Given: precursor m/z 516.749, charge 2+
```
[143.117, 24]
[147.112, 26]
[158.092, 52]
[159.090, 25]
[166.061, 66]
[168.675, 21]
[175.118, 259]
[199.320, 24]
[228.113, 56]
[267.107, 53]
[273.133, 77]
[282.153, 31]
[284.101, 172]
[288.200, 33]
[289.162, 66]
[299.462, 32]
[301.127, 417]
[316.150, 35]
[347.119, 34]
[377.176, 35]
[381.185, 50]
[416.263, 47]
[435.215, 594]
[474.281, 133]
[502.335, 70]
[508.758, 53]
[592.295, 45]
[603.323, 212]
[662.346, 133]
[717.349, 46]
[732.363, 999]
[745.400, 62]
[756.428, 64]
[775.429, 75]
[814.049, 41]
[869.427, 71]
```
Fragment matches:
ion	m/z
y(1) +R	175.118
y(2) +I	288.200
y(3) +W	474.281
y(4) +E	603.323
y(5) +E	732.363
y(6) +H	869.427
y(6)²⁺	435.215
b(2) +YH	301.127
y(1)-NH3	158.092
a(2)	273.133
HE internal	267.107
immonium W	159.090
Match: YHEEWIR 99%
Formula: C48H65N13O13
Share of listed intensity explained: 69%
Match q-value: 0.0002
Precursor neutral mass: 1031.483 Da
Residues the ladder does not order: none

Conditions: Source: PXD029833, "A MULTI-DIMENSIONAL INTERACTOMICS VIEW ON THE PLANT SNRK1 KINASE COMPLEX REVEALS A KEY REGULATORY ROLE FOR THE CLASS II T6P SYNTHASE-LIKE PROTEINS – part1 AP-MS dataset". The sample derives from Arabidopsis thaliana. Digestion enzyme: trypsin.